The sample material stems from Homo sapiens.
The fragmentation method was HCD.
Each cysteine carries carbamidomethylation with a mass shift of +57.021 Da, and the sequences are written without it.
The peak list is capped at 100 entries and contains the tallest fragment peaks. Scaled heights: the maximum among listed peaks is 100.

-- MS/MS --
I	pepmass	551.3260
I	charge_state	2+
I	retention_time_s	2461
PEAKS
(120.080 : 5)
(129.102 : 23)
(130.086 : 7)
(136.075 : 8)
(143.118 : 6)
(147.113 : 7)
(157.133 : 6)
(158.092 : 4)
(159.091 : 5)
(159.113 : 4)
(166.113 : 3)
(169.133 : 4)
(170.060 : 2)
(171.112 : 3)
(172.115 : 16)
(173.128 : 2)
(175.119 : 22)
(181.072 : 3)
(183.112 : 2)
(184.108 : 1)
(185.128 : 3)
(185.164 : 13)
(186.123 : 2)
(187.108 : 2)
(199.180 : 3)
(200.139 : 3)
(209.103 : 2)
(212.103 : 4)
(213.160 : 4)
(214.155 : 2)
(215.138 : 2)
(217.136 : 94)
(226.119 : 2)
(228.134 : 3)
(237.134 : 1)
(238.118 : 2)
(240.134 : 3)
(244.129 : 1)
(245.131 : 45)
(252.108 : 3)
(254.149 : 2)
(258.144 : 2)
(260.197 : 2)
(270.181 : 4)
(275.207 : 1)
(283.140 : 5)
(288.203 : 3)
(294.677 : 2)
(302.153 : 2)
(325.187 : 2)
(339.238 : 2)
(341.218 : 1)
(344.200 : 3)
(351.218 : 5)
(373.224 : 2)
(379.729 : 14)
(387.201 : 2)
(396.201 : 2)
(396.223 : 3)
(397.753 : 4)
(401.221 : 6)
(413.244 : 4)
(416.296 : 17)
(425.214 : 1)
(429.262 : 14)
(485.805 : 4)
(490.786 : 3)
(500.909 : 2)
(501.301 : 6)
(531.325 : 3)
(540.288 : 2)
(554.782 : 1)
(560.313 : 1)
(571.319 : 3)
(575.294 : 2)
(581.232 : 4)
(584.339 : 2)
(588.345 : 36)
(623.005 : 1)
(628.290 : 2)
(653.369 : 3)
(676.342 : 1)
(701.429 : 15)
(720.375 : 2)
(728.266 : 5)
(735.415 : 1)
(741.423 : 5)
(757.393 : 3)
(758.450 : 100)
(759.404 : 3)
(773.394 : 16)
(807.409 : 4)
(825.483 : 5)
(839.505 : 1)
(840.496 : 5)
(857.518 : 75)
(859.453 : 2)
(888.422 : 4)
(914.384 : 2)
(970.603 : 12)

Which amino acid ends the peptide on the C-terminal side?
Arginine (R)

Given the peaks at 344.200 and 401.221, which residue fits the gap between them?
The separation is 57.021, consistent with glycine (G) at residue mass 57.021.

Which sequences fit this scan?
* MLVGIGDKIR (0.99)

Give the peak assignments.
758.450: y7+
217.136: a2+
857.518: y8+
245.131: b2+
588.345: y5+
175.119: y1+
416.296: y3+
701.429: y6+
429.262: y8++
379.729: y7++
185.164: internal LV-CO
970.603: y9+
143.118: internal GI-CO
401.221: b4+
351.218: y6++
840.496: y8-NH3+
741.423: y7-NH3+
485.805: y9++
270.181: internal LVG
213.160: internal LV
158.092: y1-NH3+
344.200: b3+
228.134: internal GIG
171.112: internal GI
288.203: y2+
531.325: y4+
373.224: a4+
294.677: y5++
839.505: y8-H2O+
244.129: internal DK

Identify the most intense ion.
The ion at m/z 758.450 is y7+, corresponding to the last 7 residues (GIGDKIR), charge 1+.